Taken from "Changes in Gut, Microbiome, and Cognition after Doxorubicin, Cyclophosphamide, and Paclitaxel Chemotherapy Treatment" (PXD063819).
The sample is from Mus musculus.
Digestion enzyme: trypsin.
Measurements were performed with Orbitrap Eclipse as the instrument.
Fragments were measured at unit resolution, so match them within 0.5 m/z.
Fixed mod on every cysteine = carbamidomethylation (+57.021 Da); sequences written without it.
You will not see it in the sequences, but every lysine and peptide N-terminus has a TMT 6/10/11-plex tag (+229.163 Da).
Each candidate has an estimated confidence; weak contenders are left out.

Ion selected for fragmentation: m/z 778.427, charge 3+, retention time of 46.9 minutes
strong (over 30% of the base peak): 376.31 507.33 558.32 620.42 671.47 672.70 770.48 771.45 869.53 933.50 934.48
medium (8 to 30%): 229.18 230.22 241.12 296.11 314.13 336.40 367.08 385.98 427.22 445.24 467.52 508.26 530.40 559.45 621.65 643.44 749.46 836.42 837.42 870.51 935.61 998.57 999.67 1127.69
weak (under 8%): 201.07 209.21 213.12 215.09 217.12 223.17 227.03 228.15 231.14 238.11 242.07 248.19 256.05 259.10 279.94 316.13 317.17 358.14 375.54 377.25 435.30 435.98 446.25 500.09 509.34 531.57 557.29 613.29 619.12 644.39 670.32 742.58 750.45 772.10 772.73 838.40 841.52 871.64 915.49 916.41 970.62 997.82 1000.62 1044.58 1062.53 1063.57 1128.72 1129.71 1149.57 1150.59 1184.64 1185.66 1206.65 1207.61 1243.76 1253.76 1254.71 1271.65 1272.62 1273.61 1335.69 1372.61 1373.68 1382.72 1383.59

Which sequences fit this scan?
#1 SQLIVVEEGSEPSELMK, probability 99%

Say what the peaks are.
ion	m/z
b1	317.17
b4 2+	336.40
y1	376.31
y1 isotope	377.25
b5 2+	385.98
b2-H2O	427.22
b2	445.24
b2 isotope	446.25
y6 2+	467.52
y2	507.33
y2 isotope	508.26
a3	530.40
b3	558.32
b3 isotope	559.45
y3	620.42
a4	643.44
b4	671.47
y4	749.46
y4 isotope	750.45
b5	770.48
b5 isotope	771.45
y5	836.42
y5 isotope	837.42
a6	841.52
b6	869.53
b6 isotope	870.51
y6-H2O	915.49
y6-H2O isotope	916.41
y6	933.50
y6 isotope	934.48
b7	998.57
b7 isotope	999.67
y7-H2O	1044.58
y7	1062.53
y7 isotope	1063.57
b8	1127.69
b8 isotope	1128.72
y8	1149.57
y8 isotope	1150.59
b9	1184.64
b9 isotope	1185.66
y9	1206.65
y9 isotope	1207.61
b10	1271.65
b10 isotope	1272.62
y10	1335.69
b11-H2O	1382.72

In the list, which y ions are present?
y1, y2, y3, y4, y5, y6, y7, y8, y9 and y10.